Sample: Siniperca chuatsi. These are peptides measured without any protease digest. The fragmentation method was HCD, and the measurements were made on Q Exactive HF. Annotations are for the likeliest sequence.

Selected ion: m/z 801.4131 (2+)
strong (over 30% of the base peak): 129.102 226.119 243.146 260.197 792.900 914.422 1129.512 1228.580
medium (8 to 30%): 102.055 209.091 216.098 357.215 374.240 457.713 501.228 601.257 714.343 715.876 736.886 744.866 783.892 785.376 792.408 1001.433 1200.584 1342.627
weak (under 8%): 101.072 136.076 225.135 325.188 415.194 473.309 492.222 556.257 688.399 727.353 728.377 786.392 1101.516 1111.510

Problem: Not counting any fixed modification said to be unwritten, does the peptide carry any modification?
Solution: The answer is no.

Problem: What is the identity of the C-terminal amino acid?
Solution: L/I, leucine or isoleucine.

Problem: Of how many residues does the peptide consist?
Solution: Length: 14 residues.

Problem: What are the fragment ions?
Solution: 260.20 y2 +KL; 374.24 y3 +N; 473.31 y4 +V; 688.40 y6 +SQ; 736.89 y13++; 415.19 b3 +EER; 601.26 b5 +AD; 714.34 b6 +I; 785.38 b7 +A; 914.42 b8 +E; 457.71 b8++; 501.23 b9++ +S; 1129.51 b10 +Q; 1228.58 b11 +V; 1342.63 b12 +N; 357.22 y3-NH3; 728.38 y13-NH3++; 492.22 b9-H2O++; 1111.51 b10-H2O; 556.26 b10-H2O++; 727.35 b13-NH3++; 102.06 a1; 1101.52 a10; 1200.58 a11; 792.41 precursor-H2O++; 792.90 precursor-NH3++; 216.10 int SQ; 243.15 int NK; 101.07 imm Q

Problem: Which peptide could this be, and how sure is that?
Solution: EERADIAESQVNKL
Confidence in the match: near certain, 99%

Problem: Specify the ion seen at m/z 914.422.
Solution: Peak at m/z 914.422, assigned b8: the first 8 residues (EERADIAE), charge 1+.